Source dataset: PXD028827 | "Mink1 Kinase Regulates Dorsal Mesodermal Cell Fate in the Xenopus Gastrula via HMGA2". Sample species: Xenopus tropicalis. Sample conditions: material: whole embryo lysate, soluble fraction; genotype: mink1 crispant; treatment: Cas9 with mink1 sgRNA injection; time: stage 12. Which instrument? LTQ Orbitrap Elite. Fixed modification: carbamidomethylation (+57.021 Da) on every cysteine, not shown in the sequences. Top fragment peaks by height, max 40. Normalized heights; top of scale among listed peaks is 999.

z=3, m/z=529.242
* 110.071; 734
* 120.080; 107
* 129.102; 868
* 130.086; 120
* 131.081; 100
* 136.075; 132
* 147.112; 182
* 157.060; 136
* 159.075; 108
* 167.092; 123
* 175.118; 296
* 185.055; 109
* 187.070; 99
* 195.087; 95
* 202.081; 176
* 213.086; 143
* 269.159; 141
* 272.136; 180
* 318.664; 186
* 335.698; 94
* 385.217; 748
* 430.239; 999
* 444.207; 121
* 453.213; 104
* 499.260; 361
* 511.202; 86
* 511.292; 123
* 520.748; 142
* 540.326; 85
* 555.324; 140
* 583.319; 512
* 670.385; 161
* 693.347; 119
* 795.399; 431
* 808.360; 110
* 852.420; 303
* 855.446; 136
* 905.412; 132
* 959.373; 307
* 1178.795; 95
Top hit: RDIPTPDGHS(+79.97)PASR
Conf.: high
Mods: phosphorylation on S10; Calculated mass: 1584.7046 Da; Bonds covered: 7 of 13; Observed mass: 1584.704 Da; Residues whose order the peaks leave open: R1-D2, P4-T5, P6-D7, H9-S10, P11-S13
Fragment assignments:
175.118 y1 +R
430.239 y4 +PAS
272.136 b2 +RD
385.217 b3 +I
583.319 b5 +PT
795.399 b7 +PD
852.420 b8 +G
499.260 y5-H3PO4
318.664 y6-H3PO4++
693.347 y7-H3PO4
808.360 y8-H3PO4
905.412 y9-H3PO4
453.213 y9-H3PO4++
555.324 a5
131.081 internal-AS-CO
159.075 internal-AS
167.092 internal-GH-CO
195.087 internal-GH
213.086 internal-PD
110.071 Imm-H